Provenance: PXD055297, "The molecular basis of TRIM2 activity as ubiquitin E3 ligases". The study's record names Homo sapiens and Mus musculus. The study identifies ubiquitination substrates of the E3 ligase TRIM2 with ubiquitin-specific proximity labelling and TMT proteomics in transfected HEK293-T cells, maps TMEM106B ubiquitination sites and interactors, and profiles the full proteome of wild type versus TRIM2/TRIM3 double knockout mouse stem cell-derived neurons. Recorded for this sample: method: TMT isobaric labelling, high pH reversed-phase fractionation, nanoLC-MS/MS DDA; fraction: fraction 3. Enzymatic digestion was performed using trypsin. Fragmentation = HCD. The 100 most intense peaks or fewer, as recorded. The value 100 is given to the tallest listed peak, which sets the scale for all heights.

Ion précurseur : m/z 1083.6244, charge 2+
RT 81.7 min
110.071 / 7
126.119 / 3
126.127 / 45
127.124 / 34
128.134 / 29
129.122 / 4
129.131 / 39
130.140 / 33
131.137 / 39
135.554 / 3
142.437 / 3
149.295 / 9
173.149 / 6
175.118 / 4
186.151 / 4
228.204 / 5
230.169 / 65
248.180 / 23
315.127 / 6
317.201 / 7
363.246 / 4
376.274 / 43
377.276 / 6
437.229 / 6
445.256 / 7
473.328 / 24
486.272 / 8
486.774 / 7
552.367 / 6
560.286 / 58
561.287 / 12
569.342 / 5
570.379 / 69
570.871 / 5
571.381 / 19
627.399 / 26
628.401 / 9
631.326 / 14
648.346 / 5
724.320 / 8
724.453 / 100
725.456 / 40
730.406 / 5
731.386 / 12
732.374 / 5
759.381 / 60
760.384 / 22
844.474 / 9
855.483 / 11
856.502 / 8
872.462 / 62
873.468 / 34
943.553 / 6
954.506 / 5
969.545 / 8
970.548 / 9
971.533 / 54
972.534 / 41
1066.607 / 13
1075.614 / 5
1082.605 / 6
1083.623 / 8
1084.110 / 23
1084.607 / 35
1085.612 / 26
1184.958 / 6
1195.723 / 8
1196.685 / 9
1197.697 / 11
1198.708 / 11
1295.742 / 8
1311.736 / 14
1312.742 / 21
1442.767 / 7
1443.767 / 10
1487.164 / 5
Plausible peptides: {"[TMT6plex]-SQDAQLVLLNMPGPPK[TMT6plex]": "99%"}
Chemical formula: C91[13C]8H166N22[15N]2O27S; Error: +2.7 ppm; Share of listed intensity explained: 81%; Backbone bonds with an ion: 14 of 15; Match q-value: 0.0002; Precursor neutral mass: 2165.234 Da; Order not fixed by the main ion series: none
Peaks accounted for: y1+ (376.274), y2+ (473.328), y3+ (570.379), y4+ (627.399), y5+ (724.453), y6+ (855.483), y7+ (969.545), b1+ (317.201), b2+ (445.256), b3+ (560.286), b4+ (631.326), b5+ (759.381), b6+ (872.462), b7+ (971.533), b9+ (1197.697), b10+ (1311.736), b11+ (1442.767), y3-H2O+ (552.367), b7-NH3+ (954.506), b8-H2O+ (1066.607), a5+ (731.386), a6+ (844.474), prec++ (1083.623), QDA internal (315.127), cleaved tag (230.169), reporter (126.119), reporter (126.127), reporter (127.124), reporter (128.134), reporter (129.131), reporter (130.140), reporter (131.137), y1+ 13C (377.276), b3+ 13C (561.287), y3+ 13C (571.381), y4+ 13C (628.401), y5+ 13C (725.456), b5+ 13C (760.384), b6+ 13C (873.468), y7+ 13C (970.548), b7+ 13C (972.534), b9+ 13C (1198.708), b10+ 13C (1312.742), b11+ 13C (1443.767)